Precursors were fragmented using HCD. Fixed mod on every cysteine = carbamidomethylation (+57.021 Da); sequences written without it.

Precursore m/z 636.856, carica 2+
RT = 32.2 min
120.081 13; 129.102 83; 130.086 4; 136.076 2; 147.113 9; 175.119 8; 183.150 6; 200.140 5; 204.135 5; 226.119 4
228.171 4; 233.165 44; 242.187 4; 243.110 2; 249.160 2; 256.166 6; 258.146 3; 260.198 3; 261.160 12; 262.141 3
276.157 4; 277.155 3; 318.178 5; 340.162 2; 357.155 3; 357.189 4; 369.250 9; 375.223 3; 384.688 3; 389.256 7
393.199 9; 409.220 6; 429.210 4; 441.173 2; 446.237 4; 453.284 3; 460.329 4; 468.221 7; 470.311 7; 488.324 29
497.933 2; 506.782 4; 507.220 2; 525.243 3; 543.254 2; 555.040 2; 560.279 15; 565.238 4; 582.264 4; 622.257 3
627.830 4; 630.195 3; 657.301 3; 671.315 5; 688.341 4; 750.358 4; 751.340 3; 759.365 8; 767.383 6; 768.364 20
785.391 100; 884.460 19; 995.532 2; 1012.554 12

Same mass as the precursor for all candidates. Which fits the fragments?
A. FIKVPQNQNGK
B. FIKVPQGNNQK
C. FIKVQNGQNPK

Chosen: A (FIKVPQNQNGK). Matching b and y ions: 14 for A, 11 for B and 9 for C.

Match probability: 0.99
Fragment assignments: [(120.081, "imm. F"), (129.102, "y1-H2O"), (130.086, "y1-NH3"), (147.113, "y1"), (204.135, "y2"), (226.119, "int. PQ"), (228.171, "int. KV"), (233.165, "a2"), (242.187, "int. IK"), (243.110, "int. QN"), (261.160, "b2"), (318.178, "y3"), (340.162, "int. PQN"), (357.155, "int. NQN"), (384.688, "y7-NH3 2+"), (389.256, "b3"), (393.199, "y7 2+"), (429.210, "y4-NH3"), (446.237, "y4"), (453.284, "int. KVPQ"), (460.329, "a4"), (468.221, "int. PQNQ"), (470.311, "b4-H2O"), (488.324, "b4"), (506.782, "y9 2+"), (543.254, "y5-NH3"), (560.279, "y5"), (582.264, "int. PQNQN"), (671.315, "y6-NH3"), (688.341, "y6"), (768.364, "y7-NH3"), (785.391, "y7"), (884.460, "y8"), (995.532, "y9-NH3"), (1012.554, "y9")]